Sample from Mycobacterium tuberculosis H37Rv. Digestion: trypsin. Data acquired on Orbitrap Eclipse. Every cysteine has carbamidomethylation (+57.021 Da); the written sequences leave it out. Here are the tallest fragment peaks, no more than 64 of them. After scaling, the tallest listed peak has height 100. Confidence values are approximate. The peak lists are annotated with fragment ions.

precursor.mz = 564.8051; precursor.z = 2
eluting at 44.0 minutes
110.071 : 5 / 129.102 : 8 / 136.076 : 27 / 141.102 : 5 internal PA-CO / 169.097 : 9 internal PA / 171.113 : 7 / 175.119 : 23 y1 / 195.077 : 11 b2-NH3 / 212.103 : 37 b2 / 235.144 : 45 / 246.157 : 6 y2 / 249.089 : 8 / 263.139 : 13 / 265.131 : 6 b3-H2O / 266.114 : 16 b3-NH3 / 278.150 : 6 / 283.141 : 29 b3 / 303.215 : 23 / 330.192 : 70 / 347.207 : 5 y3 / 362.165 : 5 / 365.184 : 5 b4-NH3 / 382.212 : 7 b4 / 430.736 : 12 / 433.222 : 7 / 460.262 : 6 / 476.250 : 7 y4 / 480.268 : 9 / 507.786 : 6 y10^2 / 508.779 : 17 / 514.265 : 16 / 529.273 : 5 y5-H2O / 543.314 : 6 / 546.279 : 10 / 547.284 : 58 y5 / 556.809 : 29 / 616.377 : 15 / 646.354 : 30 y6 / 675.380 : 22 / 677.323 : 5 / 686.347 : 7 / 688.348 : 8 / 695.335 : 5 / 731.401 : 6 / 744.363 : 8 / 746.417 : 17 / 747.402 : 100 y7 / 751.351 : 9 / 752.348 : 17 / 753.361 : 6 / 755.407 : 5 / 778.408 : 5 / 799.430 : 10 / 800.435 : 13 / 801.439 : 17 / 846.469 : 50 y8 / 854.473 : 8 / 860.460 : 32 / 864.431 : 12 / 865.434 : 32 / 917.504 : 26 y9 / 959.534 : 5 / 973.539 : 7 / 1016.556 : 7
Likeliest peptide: NPAVTVAETAR [99%]
Modifications: none; Precursor mass error: +1.9 ppm; Matched intensity: 42%; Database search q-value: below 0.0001; Protein match: Probable PhiRv1 phage protein (Rv1578c, O06612); Protein positions: 108-118; Species: Mycobacterium tuberculosis; Precursor neutral mass: 1127.596 Da; Order not fixed by the main ion series: none
Likely co-fragmented peptide: IGVNAGSLDKR [z=2] - b2 171.113, y2 303.215, y6 675.380, y7 746.417, y8 860.460, y9 959.534, y10 1016.556